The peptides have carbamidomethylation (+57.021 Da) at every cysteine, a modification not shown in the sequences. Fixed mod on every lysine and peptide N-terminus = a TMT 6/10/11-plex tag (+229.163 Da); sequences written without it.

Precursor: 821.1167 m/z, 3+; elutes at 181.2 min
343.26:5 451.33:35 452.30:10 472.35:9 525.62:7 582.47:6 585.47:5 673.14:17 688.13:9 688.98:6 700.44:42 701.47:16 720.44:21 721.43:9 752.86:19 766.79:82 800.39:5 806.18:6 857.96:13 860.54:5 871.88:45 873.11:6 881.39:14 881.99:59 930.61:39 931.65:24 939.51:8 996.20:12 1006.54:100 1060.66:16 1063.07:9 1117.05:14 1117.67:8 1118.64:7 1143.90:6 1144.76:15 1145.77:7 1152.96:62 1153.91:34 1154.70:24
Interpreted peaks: b1 (343.26), y3 (451.33), y3 isotope (452.30), b2 (472.35), b3 (585.47), y10^2+ (673.14), b4 (700.44), b4 isotope (701.47), y6 (720.44), y6 isotope (721.43), b9^2+ (766.79), b10-H2O^2+ (806.18), b5 (860.54), b11^2+ (871.88), y13^2+ (881.39), y8 (930.61), y8 isotope (931.65), b14^2+ (1006.54), b15^2+ (1063.07), b7 (1117.67)
Leading candidate: LELDCWAGKPIPGDLYR, probability 99%
PTMs: only the fixed ones
Elemental formula: C107[13C]8H179N25[15N]2O30S
Calculated mass: 2460.3241 Da
Precursor error: +1.7 ppm
Matched intensity: 60%
Bonds covered: 10 of 16
Protein: Set1/Ash2 histone methyltransferase complex subunit ASH2 (ASH2L, Q9UBL3)
Protein positions: 358-374
Species: Homo sapiens
Order taken from the database: W6-A7, G8-K9, P10-I11, P12-D14, Y16-R17

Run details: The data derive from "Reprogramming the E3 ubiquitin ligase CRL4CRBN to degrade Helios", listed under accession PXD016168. Species of origin: Homo sapiens. The sample: run type: fraction series; strain: Jurkat; material: cells; health: T-cell acute lymphoblastic leukemia cell line; time: 4 hours; tmt channels: vehicle (DMSO) x3, ALV1 1 µM, ALV2 1 µM; fraction: 14. Protein digestion was performed with trypsin. The measurements used Orbitrap Fusion Lumos as the mass spectrometer and CID for fragmentation. Fragments were measured at unit resolution, so match them within 0.5 m/z.